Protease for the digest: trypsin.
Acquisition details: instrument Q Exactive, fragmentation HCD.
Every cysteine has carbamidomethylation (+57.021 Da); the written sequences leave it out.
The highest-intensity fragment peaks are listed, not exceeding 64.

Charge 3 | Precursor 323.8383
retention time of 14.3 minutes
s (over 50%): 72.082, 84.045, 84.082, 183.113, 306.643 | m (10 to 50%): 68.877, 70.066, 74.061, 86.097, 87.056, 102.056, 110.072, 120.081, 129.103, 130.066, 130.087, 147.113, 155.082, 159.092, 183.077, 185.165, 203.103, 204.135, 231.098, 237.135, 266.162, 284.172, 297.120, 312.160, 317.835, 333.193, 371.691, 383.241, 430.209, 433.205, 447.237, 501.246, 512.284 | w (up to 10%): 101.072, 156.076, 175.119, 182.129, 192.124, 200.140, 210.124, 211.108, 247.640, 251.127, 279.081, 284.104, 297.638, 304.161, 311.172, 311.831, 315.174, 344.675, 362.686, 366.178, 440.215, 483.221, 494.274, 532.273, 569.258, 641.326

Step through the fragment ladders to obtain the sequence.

The precursor m/z of 323.8383 at charge 3+ translates to a neutral mass of 968.493 Da.

y series, C-terminal residue first, counted from water plus a proton (19.018):
y1 147.113: +128.095 = K
y2 284.172: +137.059 = H
y3 383.241: +99.069 = V
y4 512.284: +129.043 = E
y5 641.326: +129.042 = E
Step from the final y ion to the whole peptide (MH+): 328.17 = a gap, not read here

These singly charged ions give only part of the sequence: {328.17}EEVHK.

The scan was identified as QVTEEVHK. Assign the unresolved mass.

QVT weighs 328.175, for the gap of 328.17.
Whole peptide: calculated 968.493 Da, measured 968.493.

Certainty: high
Peak identities:
147.113	y1 +K
74.061	y1++
284.172	y2 +H
383.241	y3 +V
192.124	y3++
512.284	y4 +E
641.326	y5 +E
371.691	y6++ +T
129.103	y1-H2O
130.087	y1-NH3
266.162	y2-H2O
494.274	y4-H2O
247.640	y4-H2O++
362.686	y6-H2O++
210.124	b2-H2O
211.108	b2-NH3
311.172	b3-H2O
440.215	b4-H2O
569.258	b5-H2O
101.072	a1
200.140	a2
317.835	precursor-H2O+++
366.178	int(EVH)
72.082	imm(V)
84.045	imm(E-H2O)
84.082	imm(K-NH3)
102.056	imm(E)
110.072	imm(H)